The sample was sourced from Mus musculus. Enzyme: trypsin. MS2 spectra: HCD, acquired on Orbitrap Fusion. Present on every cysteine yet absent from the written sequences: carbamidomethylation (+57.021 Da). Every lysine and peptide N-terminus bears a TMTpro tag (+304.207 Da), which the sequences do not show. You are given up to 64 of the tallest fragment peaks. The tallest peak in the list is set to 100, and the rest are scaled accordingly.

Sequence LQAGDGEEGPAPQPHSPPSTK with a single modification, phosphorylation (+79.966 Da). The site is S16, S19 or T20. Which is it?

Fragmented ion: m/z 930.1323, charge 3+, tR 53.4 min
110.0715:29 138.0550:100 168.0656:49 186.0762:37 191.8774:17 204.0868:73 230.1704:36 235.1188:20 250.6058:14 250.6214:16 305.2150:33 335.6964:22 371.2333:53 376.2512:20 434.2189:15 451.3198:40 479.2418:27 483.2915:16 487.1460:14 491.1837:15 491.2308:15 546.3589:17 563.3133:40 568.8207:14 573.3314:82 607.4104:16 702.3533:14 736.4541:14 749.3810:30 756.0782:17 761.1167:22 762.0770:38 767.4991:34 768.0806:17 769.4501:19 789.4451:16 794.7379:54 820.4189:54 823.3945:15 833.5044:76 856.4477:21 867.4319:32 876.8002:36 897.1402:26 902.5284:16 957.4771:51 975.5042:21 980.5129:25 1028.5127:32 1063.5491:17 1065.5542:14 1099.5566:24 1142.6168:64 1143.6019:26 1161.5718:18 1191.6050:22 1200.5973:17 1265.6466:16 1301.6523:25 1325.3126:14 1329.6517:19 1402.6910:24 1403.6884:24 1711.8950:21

The site turns out to be S16: LQAGDGEEGPAPQPHS(ph)PPSTK. Looking at y4 at 736.4541 and y5 at 833.5044, the match is with S16, not with S19. Judged by y4 at 736.4541 and y5 at 833.5044, the fit is to S16 and not to T20.

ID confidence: 0.99
Fragment ions: 833.50 -> y5, 451.32 -> y1, 305.22 -> tag ion, 110.07 -> immonium H, 975.50 -> b7, 1329.65 -> b11, 1161.57 -> b9, 546.36 -> b2, 902.53 -> y6-H3PO4, 789.45 -> b5, 736.45 -> y4, 568.82 -> y8-H3PO4(2+)